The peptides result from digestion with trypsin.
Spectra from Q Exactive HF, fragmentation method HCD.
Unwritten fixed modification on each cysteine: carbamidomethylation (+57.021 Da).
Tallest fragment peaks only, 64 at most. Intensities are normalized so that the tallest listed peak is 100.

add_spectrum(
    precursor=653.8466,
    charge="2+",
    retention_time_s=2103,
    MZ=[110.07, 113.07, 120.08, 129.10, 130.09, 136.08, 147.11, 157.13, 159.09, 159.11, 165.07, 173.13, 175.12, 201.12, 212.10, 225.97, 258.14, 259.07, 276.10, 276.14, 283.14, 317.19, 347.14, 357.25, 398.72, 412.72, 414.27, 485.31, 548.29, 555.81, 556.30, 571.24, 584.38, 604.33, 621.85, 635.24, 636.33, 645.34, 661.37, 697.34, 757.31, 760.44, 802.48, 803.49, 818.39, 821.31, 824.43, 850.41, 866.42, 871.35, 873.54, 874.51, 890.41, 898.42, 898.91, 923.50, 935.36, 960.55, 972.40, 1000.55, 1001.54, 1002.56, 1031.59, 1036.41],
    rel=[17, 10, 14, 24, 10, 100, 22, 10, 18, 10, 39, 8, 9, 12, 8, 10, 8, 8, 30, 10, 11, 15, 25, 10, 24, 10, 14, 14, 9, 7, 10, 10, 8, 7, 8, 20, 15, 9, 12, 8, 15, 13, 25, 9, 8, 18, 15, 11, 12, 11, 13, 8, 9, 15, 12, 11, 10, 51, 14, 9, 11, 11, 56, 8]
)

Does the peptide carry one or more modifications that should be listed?
Yes, oxidation on M1.

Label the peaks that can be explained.
y1 +K at 147.11; y3 +PL at 357.25; y4 +G at 414.27; y5 +A at 485.31; y6 +V at 584.38; y8 +FA at 802.48; y10 +SA at 960.55; y11 +A at 1031.59; b2 +M(ox)Q at 276.10; b3 +A at 347.14; y1-H2O at 129.10; y1-NH3 at 130.09; b2-CH4SO at 212.10; b2-NH3 at 259.07; b3-CH4SO at 283.14; precursor-CH4SO++ at 621.85; precursor-NH3++ at 645.34; F immonium at 120.08

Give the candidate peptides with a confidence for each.
M(ox)QASAFAVAGPLK [99%]

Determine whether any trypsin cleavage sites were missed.
It has none.

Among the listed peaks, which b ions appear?
b2 and b3.

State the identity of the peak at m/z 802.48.
For m/z 802.48, the assignment is y8: the last 8 residues (FAVAGPLK), charge 1+.